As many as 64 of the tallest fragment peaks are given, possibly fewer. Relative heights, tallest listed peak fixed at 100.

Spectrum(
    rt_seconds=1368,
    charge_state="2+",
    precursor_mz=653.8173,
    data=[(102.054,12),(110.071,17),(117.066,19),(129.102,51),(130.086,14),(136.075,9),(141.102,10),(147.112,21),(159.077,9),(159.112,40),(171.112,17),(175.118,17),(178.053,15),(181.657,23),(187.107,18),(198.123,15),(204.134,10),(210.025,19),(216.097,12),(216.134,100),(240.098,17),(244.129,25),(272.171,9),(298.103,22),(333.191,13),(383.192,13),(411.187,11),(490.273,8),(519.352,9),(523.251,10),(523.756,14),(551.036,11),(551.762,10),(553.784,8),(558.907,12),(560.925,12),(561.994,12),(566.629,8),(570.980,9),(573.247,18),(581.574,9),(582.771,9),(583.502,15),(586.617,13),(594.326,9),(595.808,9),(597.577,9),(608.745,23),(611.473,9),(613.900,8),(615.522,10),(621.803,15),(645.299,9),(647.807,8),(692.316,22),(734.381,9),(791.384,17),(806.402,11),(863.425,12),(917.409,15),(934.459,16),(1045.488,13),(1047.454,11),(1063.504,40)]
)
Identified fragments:
ion	m/z
imm(E)	102.054
a(1)	117.066
y(1)-H2O	129.102
y(1)-NH3	130.086
y(1)	147.112
a(2)	216.134
b(2)	244.129
y(2)	333.191
y(8)-H2O++	523.251
prec-NH3++	645.299
y(6)	806.402
y(7)	934.459
y(8)-H2O	1045.488
y(8)	1063.504
Match: [+57.0215]-SVEQEESKWK
Reliability: low, 50%
Competing matches: -
Measured neutral mass: 1305.620 Da

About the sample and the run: The sample was obtained from Mus musculus. Conditions of this sample: material: keratinocytes; genotype: Cre-inducible TurboID-MAP3K1 transgenic. Proteolysis was carried out with trypsin. The mass spectrometer used was Orbitrap Eclipse, with HCD as the fragmentation method.